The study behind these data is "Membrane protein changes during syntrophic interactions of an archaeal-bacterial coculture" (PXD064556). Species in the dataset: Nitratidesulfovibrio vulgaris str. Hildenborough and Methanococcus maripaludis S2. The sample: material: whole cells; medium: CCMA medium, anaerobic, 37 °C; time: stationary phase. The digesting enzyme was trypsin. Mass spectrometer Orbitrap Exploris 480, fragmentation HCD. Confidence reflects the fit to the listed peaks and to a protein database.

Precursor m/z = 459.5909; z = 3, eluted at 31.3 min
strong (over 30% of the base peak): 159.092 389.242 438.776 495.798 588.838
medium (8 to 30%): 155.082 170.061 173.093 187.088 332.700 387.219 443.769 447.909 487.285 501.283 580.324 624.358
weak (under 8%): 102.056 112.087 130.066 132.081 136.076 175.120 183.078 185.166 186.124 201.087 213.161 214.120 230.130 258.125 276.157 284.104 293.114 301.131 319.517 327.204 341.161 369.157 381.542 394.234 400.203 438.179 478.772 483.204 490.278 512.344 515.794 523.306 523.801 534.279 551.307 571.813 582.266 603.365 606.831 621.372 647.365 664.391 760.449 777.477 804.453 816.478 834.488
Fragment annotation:
m/z 102.056: a1
m/z 112.087: immonium R-NH3
m/z 136.076: immonium Y
m/z 159.092: immonium W
m/z 173.093: a2
m/z 175.120: y1
m/z 183.078: b2-H2O
m/z 185.166: internal-VL-CO
m/z 186.124: internal-NV-CO
m/z 201.087: b2
m/z 213.161: internal-VL
m/z 214.120: internal-NV
m/z 230.130: internal-AW-CO
m/z 258.125: internal-AW
m/z 276.157: y4(2+)
m/z 301.131: internal-WN
m/z 327.204: internal-NVL
m/z 332.700: y5(2+)
m/z 369.157: b3-H2O
m/z 389.242: y6(2+)
m/z 400.203: internal-WNV
m/z 438.776: y7(2+)
m/z 483.204: b4-H2O
m/z 487.285: y8-NH3(2+)
m/z 490.278: internal-LGYR
m/z 495.798: y8(2+)
m/z 534.279: y4-NH3
m/z 551.307: y4
m/z 580.324: y9-NH3(2+)
m/z 582.266: b5-H2O
m/z 588.838: y9(2+)
m/z 624.358: y10(2+)
m/z 647.365: y5-NH3
m/z 664.391: y5
m/z 760.449: y6-NH3
m/z 777.477: y6
What it could be:
1) EAWNVLLGYRR - 99%
Calculated monoisotopic mass: 1375.7361 Da
Precursor mass error: +10.7 ppm
Share of listed intensity explained: 76%
Protein: Chemotaxis protein CheV (cheV-3, Q72DD7)
Position in protein: 219-229
Species: Nitratidesulfovibrio vulgaris